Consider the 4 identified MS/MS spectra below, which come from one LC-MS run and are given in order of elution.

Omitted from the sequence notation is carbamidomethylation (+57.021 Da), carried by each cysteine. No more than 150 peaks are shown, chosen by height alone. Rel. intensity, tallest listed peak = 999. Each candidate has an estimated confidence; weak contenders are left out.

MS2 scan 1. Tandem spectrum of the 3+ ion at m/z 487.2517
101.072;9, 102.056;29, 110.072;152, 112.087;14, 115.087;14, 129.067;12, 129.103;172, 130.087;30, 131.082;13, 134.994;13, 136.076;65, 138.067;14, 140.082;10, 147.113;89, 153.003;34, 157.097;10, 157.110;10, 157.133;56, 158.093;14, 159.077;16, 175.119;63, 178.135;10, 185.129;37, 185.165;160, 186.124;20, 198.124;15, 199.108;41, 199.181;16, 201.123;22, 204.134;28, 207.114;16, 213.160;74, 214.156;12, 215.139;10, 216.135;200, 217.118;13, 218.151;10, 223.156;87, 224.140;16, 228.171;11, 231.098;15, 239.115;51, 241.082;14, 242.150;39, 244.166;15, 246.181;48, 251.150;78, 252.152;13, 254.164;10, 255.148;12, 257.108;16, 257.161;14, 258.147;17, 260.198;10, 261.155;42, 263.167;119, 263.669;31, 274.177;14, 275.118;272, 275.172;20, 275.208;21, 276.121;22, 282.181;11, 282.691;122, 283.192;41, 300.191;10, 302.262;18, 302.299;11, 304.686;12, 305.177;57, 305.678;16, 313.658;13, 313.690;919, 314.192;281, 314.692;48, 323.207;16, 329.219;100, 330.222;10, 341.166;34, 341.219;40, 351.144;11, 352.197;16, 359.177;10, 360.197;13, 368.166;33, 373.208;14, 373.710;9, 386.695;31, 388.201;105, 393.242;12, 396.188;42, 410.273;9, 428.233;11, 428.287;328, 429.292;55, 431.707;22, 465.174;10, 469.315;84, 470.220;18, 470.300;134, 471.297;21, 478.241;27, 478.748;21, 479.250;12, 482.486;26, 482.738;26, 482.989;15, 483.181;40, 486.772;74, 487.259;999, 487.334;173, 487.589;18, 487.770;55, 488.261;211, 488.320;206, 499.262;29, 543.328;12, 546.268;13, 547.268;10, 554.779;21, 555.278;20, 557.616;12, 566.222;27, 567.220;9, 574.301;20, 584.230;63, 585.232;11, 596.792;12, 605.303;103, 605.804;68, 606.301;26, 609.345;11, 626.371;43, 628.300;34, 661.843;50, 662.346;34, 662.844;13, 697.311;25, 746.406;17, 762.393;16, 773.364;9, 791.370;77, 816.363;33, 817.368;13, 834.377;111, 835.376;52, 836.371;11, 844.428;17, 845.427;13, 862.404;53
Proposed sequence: HLTHTEDPRRPT [90%]
Mass error: +0.3 ppm
Bonds covered: 5 of 11
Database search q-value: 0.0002
Taxon: Ectocarpus siliculosus
Precursor neutral mass: 1458.733 Da
Fragment matches:
102.056: y(1)-H2O
110.072: imm H
112.087: imm R-NH3
199.108: y(2)-H2O
217.118: y(2)
223.156: a(2)
251.150: b(2)
252.152: b(2) isotope
304.686: y(5)-H2O²⁺
305.177: y(5)-NH3²⁺
305.678: y(5)-NH3²⁺ isotope
313.690: y(5)²⁺
314.192: y(5)²⁺ isotope
314.692: y(5)²⁺ 2nd isotope
352.197: b(3)
483.181: internal HTED
546.268: y(9)-NH3²⁺
554.779: y(9)²⁺
555.278: y(9)²⁺ isotope
596.792: y(10)-NH3²⁺
605.303: y(10)²⁺
605.804: y(10)²⁺ isotope
606.301: y(10)²⁺ 2nd isotope
609.345: y(5)-NH3
626.371: y(5)
661.843: y(11)²⁺
662.346: y(11)²⁺ isotope
662.844: y(11)²⁺ 2nd isotope
816.363: b(7)-H2O
817.368: b(7)-H2O isotope
834.377: b(7)
835.376: b(7) isotope

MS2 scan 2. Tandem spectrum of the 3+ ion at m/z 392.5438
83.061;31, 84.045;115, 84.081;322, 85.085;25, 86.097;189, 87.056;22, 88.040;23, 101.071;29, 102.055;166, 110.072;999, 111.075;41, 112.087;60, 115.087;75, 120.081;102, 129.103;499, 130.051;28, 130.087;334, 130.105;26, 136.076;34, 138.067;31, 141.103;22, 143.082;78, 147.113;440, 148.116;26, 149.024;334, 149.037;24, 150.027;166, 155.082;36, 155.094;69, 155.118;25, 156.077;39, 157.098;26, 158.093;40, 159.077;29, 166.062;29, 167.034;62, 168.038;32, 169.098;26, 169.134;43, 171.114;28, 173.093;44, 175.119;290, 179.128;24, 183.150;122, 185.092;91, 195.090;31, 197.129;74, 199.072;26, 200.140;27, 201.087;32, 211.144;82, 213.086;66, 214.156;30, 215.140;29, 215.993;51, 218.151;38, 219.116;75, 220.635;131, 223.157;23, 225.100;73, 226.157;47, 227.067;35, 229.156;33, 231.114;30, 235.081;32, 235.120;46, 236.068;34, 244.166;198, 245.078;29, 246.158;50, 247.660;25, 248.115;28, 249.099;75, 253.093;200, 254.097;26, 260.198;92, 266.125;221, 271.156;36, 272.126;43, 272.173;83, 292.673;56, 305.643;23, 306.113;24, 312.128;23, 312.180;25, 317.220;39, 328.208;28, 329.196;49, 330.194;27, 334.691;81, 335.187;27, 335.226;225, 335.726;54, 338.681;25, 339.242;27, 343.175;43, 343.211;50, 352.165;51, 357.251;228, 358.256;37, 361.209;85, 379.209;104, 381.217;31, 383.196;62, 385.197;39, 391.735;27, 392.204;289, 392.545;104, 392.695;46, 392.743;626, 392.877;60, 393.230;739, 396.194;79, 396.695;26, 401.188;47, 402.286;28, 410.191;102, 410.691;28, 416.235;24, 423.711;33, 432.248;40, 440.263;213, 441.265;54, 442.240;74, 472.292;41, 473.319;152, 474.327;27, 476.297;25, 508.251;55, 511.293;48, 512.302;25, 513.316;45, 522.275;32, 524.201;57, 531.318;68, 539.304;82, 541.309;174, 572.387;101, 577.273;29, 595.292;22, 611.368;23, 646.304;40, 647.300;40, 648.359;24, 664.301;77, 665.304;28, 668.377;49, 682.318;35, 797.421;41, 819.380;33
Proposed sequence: HQLESSHPLK [99%]
Mass error: +0.1 ppm
Bonds covered: 8 of 9
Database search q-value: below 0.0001
Taxon: Ectocarpus siliculosus
Precursor neutral mass: 1174.610 Da
Fragment matches:
84.045: imm E-H2O
84.081: imm K-NH3
85.085: imm K-NH3 isotope
86.097: imm L/I
101.071: imm Q
102.055: imm E
110.072: imm H
111.075: imm H isotope
129.103: y(1)-H2O
130.087: y(1)-NH3
130.105: y(1)-H2O isotope
147.113: y(1)
148.116: y(1) isotope
179.128: y(3)²⁺
247.660: y(4)²⁺
248.115: b(2)-H2O
249.099: b(2)-NH3
260.198: y(2)
266.125: b(2)
334.691: y(6)²⁺
339.242: y(3)-H2O
357.251: y(3)
358.256: y(3) isotope
379.209: b(3)
392.545: parent³⁺
392.877: parent³⁺ isotope
401.188: b(7)-H2O²⁺
410.191: b(7)²⁺
410.691: b(7)²⁺ isotope
476.297: y(4)-H2O
508.251: b(4)
577.273: b(5)-H2O
595.292: b(5)
664.301: b(6)-H2O
665.304: b(6)-H2O isotope
668.377: y(6)
682.318: b(6)
797.421: y(7)
819.380: b(7)

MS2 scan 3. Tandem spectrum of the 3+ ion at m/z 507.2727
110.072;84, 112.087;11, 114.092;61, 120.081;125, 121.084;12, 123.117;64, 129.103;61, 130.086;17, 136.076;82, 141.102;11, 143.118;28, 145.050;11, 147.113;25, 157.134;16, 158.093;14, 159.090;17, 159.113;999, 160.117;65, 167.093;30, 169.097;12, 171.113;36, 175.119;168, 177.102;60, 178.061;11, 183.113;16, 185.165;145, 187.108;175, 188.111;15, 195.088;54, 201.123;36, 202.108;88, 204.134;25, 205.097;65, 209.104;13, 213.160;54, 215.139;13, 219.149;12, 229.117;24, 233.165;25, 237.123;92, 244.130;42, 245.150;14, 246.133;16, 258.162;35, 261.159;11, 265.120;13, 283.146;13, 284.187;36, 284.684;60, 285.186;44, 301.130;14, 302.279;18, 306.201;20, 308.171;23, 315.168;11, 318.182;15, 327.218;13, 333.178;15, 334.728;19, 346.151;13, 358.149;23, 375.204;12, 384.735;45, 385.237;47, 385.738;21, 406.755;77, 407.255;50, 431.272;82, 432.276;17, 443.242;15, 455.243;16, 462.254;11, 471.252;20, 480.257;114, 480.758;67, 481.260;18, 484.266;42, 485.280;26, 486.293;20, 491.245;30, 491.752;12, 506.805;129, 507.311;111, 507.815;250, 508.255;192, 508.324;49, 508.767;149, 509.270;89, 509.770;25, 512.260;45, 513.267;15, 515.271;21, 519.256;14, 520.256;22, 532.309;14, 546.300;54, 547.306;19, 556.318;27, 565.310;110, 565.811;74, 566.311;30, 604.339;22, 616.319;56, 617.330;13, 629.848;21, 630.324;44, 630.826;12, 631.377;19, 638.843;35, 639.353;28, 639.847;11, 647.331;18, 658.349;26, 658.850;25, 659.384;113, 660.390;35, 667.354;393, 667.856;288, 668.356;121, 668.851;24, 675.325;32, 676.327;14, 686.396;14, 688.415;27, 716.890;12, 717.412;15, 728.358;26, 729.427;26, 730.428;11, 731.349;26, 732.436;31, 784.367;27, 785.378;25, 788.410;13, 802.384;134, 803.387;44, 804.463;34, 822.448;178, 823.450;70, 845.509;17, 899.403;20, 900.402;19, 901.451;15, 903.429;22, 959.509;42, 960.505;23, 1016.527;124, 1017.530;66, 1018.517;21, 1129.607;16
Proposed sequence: SVGFIGHYLDQKR [99%]
Mass error: +1.3 ppm
Bonds covered: 11 of 12
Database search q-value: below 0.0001
Taxon: Ectocarpus siliculosus
Precursor neutral mass: 1518.796 Da
Fragment matches:
110.072: imm H
112.087: imm R-NH3
120.081: imm F
121.084: imm F isotope
136.076: imm Y
143.118: internal IG-CO
158.093: y(1)-NH3
159.113: a(2)
160.117: a(2) isotope
167.093: internal GH-CO
169.097: b(2)-H2O
171.113: internal IG
175.119: y(1)
177.102: internal GF-CO
187.108: b(2)
188.111: b(2) isotope
195.088: internal GH
201.123: internal LD-CO
205.097: internal GF
229.117: internal LD
233.165: internal FI-CO
244.130: b(3)
261.159: internal FI
301.130: internal HY
308.171: internal IGH
318.182: internal GFI
358.149: internal GHY
375.204: internal GFIG
431.272: y(3)
432.276: y(3) isotope
455.243: internal FIGH
471.252: y(7)-H2O²⁺
480.257: y(7)²⁺
480.758: y(7)²⁺ isotope
481.260: y(7)²⁺ 2nd isotope
546.300: y(4)
547.306: y(4) isotope
565.310: y(9)²⁺
565.811: y(9)²⁺ isotope
566.311: y(9)²⁺ 2nd isotope
638.843: y(10)²⁺
658.349: y(11)-H2O²⁺
658.850: y(11)-H2O²⁺ isotope
659.384: y(5)
660.390: y(5) isotope
667.354: y(11)²⁺
667.856: y(11)²⁺ isotope
668.356: y(11)²⁺ 2nd isotope
716.890: y(12)²⁺
822.448: y(6)
823.450: y(6) isotope
959.509: y(7)
960.505: y(7) isotope
1016.527: y(8)
1017.530: y(8) isotope
1129.607: y(9)
Likely interfering peptide: LVADTPGWR, charge 2, m/z 507.77; its peaks: b(2) 213.160, y(4) 515.271, y(5) 616.319, y(6) 731.349, y(7) 802.384, y(8) 901.451

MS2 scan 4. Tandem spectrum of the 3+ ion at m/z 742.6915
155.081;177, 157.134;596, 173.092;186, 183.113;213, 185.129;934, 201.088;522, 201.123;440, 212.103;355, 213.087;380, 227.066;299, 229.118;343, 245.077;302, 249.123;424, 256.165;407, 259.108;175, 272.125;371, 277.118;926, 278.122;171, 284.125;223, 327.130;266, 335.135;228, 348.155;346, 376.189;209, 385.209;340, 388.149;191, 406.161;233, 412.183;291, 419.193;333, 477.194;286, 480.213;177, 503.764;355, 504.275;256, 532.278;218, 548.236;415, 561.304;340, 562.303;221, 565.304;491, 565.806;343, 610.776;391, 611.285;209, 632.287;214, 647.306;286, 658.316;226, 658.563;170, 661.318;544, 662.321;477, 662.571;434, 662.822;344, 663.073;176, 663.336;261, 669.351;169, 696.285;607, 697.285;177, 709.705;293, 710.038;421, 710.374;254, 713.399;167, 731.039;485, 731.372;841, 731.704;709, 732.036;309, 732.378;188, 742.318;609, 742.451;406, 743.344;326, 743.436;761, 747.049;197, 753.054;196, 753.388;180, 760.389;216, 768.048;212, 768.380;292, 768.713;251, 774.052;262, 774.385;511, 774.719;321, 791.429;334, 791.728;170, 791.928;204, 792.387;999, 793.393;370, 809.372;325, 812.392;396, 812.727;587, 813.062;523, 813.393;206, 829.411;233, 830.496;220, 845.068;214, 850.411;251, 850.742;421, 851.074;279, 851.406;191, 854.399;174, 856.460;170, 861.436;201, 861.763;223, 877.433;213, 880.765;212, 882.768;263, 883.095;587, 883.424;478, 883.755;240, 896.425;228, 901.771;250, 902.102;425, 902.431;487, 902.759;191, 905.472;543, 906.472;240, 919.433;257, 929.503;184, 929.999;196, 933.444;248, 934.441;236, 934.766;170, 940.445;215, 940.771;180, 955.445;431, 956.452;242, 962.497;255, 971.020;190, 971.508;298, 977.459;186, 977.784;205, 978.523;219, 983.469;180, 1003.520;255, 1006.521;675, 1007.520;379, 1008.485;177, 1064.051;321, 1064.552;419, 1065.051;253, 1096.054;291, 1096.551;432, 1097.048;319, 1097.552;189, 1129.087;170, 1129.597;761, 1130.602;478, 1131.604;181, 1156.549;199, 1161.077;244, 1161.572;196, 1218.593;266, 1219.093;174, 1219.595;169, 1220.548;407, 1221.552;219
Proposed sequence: RYEITEITPDAQISEAM(ox)DK [90%]
Mass error: +0.2 ppm
Bonds covered: 7 of 18
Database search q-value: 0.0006
Taxon: Ectocarpus siliculosus
Precursor neutral mass: 2225.053 Da
Fragment matches:
480.213: y(4)
503.764: b(8)²⁺
610.776: y(11)²⁺
632.287: y(6)-CH4SO
696.285: y(6)
697.285: y(6) isotope
774.385: b(6)-H2O
792.387: b(6)
793.393: b(6) isotope
809.372: y(7)
905.472: b(7)
906.472: b(7) isotope
978.523: a(8)
1006.521: b(8)
1007.520: b(8) isotope
1156.549: y(11)-CH4SO
1218.593: b(10)
1219.595: b(10) isotope
1220.548: y(11)
1221.552: y(11) isotope

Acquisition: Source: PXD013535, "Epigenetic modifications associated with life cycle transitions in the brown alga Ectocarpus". organism=Ectocarpus siliculosus. Sample details: strain: Ec32; material: histones from isolated nuclei; extract: acid-extracted histones, SDS-PAGE gel band, protease digest. The digest was prepared with trypsin. Tandem mass spectra were obtained on Q Exactive HF-X by means of HCD fragmentation.